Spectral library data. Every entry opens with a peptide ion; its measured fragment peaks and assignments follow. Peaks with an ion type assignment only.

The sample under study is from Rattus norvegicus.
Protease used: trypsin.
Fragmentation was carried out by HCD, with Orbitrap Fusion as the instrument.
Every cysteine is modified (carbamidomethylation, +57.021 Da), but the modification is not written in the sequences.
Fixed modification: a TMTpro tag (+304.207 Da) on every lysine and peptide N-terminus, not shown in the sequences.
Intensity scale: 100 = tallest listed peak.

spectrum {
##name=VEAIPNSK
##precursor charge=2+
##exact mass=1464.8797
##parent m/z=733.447
"mz","INTENSITY","label"
"305.214","27","whole tag"
"376.288","14","a1"
"404.283","32","b1"
"451.320","17","y1"
"505.330","4","a2"
"533.325","26","b2"
"538.352","13","y2"
"576.367","6","a3"
"604.362","76","b3"
"635.368","3","y3-NH3"
"652.395","7","y3"
"689.451","13","a4"
"717.446","52","b4"
"731.437","2","y4-H2O"
"749.447","100","y4"
"862.532","6","y5"
"928.537","2","b6"
"933.570","4","y6"
"1062.611","3","y7"
}
Match probability: 99%